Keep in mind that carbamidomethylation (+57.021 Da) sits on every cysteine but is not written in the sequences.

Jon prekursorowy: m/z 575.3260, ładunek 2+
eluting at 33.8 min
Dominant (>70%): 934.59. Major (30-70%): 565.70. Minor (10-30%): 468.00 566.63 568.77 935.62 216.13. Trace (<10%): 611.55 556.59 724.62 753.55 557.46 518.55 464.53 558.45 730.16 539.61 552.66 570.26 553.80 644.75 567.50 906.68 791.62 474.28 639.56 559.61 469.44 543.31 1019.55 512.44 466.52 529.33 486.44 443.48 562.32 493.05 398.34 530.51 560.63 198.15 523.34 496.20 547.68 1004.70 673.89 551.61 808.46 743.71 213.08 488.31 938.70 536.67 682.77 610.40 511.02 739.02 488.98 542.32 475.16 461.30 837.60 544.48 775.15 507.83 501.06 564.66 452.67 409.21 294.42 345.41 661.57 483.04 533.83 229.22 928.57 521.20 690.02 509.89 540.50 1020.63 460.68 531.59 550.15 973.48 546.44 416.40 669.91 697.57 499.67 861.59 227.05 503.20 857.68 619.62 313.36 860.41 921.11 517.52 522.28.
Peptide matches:
1) SKPIIFSMAR | 65%
2) SKPILFSMAR | 15%
3) SKPLIFSMAR | 15%
I/L variants: identical fragment masses.
Neutral mass: 1148.637 Da
Labelled peaks for the first candidate:
y8	934.59
y8^2	468.00
y8 13C	935.62
b2	216.13
y5	611.55
y6	724.62
y4	464.53
b5	539.61
b5 13C	540.50

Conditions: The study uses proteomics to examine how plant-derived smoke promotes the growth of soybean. Conditions of this sample: organism: Glycine max (soybean). The protein sample was treated with trypsin for digestion. Instrument used: LTQ Orbitrap. Fragment m/z values are accurate only to about 0.5.